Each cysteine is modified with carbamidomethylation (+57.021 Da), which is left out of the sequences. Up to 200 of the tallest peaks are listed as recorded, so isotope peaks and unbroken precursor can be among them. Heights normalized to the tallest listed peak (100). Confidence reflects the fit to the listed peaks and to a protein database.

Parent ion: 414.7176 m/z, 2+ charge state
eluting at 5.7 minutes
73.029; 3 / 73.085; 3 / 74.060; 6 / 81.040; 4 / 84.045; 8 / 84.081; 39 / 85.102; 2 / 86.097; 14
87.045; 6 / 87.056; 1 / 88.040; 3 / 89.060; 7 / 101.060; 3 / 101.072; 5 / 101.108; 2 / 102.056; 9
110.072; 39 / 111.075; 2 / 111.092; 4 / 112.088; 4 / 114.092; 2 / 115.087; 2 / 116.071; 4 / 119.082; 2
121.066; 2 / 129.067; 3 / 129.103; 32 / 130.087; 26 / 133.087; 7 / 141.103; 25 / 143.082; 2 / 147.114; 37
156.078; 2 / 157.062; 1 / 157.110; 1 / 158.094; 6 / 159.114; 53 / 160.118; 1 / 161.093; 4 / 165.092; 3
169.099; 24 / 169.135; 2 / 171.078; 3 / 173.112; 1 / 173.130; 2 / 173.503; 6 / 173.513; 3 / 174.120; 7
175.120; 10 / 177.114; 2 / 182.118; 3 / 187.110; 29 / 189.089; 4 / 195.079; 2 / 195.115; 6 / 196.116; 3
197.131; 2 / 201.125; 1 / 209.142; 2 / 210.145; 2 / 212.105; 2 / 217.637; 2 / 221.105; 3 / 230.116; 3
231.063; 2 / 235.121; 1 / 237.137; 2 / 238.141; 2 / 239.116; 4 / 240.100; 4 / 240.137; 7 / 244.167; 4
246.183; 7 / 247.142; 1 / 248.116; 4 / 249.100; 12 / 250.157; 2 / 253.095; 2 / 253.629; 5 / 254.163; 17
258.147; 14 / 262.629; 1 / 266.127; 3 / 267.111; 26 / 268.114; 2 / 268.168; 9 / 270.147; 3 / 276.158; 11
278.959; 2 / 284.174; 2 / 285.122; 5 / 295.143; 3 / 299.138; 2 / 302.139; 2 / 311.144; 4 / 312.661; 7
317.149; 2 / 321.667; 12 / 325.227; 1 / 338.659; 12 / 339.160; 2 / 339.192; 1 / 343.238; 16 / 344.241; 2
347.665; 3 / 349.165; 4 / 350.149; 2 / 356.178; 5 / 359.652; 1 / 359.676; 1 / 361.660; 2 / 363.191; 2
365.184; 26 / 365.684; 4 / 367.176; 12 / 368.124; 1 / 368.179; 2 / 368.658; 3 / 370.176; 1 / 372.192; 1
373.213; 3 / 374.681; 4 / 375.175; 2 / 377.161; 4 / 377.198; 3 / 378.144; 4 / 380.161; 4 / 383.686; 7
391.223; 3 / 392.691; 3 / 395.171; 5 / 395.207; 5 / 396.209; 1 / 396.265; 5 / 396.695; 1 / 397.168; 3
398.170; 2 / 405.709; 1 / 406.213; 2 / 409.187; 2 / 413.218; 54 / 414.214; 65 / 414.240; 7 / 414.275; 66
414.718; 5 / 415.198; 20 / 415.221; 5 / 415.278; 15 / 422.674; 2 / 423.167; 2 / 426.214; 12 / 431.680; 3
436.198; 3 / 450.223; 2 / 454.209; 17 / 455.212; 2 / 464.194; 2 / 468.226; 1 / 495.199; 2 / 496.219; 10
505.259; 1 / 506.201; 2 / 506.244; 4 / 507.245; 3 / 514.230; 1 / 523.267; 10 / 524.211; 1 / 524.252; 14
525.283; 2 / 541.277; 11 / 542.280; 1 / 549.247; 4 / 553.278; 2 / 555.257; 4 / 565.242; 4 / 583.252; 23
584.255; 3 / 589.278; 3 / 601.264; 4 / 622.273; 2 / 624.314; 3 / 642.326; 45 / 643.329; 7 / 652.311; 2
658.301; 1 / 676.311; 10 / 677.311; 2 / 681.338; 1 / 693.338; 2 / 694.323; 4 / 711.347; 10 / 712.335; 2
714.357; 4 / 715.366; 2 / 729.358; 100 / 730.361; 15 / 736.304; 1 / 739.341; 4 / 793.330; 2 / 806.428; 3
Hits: {"VSTQHEK": "fairly high"}
Mods: none
Matched intensity: 52%
Bonds covered: 5 of 6
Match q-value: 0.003
Observed mass: 827.421 Da
Residues whose order the peaks leave open: Q4-H5
Annotated peaks: 74.06: Imm-T, 84.05: Imm-E-H2O, 84.08: Imm-K-NH3, 101.07: Imm-Q, 101.11: Imm-K, 102.06: Imm-E, 110.07: Imm-H, 111.08: Imm-H+i, 129.10: y1-H2O, 130.09: y1-NH3, 147.11: y1, 159.11: a2, 160.12: a2+i, 161.09: internal-ST-CO, 169.10: b2-H2O, 171.08: internal-ST-H2O, 187.11: b2, 189.09: internal-ST, 212.11: internal-TQ-H2O, 230.12: internal-TQ, 239.12: internal-HE-CO, 249.10: internal-HE-H2O, 258.15: y2-H2O, 262.63: y4-NH3^2, 266.13: internal-QH, 267.11: internal-HE, 268.11: internal-HE+i, 270.15: b3-H2O, 276.16: y2, 299.14: internal-STQ-H2O, 312.66: y5-H2O^2, 317.15: internal-STQ, 321.67: y5^2, 349.17: internal-TQH-H2O, 356.18: y6-H2O^2, 365.18: y6^2, 365.68: y6^2+i, 367.18: internal-TQH, 368.18: internal-TQH+i, 377.16: internal-QHE-H2O, 395.17: internal-QHE, 395.21: y3-H2O, 396.21: y3-H2O+i, 405.71: p-H2O^2, 414.72: p^2, 415.22: p^2+i, 454.21: internal-STQH, 455.21: internal-STQH+i, 496.22: internal-TQHE, 523.27: y4-H2O, 524.25: y4-NH3, 525.28: a5, 541.28: y4, 542.28: y4+i, 553.28: b5, 624.31: y5-H2O, 642.33: y5, 643.33: y5+i, 711.35: y6-H2O, 712.34: y6-NH3, 729.36: y6, 730.36: y6+i

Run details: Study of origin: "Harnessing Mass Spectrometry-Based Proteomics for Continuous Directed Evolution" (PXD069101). The sample was taken from Saccharomyces cerevisiae. Sample conditions: method: nano C18 LC, Orbitrap Fusion DDA, label-free. The digesting enzyme was trypsin. Tandem mass spectra were obtained by HCD.